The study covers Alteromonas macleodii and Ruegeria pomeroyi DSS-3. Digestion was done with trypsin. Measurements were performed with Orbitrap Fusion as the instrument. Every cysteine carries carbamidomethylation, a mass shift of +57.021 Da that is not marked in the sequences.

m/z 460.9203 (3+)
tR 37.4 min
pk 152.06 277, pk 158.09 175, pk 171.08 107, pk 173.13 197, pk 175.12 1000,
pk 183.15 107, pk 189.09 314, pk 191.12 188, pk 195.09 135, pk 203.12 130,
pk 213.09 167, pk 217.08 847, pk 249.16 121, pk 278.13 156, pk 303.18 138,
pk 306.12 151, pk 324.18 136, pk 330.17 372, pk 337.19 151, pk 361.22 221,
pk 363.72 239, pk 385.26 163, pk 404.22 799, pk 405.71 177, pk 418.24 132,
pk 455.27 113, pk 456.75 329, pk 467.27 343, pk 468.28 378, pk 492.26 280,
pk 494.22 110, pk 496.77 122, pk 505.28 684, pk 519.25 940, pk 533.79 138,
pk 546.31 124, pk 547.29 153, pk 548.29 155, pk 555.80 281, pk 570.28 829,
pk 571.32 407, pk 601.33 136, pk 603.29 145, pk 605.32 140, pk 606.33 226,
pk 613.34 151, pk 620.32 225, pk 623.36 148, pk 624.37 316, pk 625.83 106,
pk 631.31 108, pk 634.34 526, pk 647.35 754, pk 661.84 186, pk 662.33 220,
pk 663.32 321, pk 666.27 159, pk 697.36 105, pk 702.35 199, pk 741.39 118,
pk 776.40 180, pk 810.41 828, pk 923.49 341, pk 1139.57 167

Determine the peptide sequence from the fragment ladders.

For precursor m/z 460.9203 and charge 3+: neutral mass 1379.739 Da.

y ions read from the C-terminal end; the starting point is water plus a proton (19.018):
y1 175.12: +156.10 = R
y2 303.18: +128.06 = Q
y3 404.22: +101.04 = T
y4 519.25: +115.03 = D
y5 647.35: +128.10 = K
y6 810.41: +163.06 = Y
y7 923.49: +113.08 = L/I
y9 1139.57: +216.08 = possibly D + T, or E + S (order not shown)
Last y ion to whole peptide (MH+): 241.18 = possibly K + L/I (order not shown)

That gives <gap 241.18><gap 216.08>LYKDTQR; these steps do not settle the rest. I and L are not distinguished.

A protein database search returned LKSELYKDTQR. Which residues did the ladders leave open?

The gap of 241.18 is LK, calculated 241.179.
The gap of 216.08 is SE, calculated 216.075.
Its calculated mass is 1379.741 Da, and the precursor gives 1379.739.

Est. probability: 99%
Peak assignments: 175.12 y1, 303.18 y2, 404.22 y3, 519.25 y4, 647.35 y5, 324.18 y5^2, 810.41 y6, 405.71 y6^2, 923.49 y7, 1139.57 y9, 570.28 y9^2, 634.34 y10^2, 158.09 y1-NH3, 330.17 internal-SEL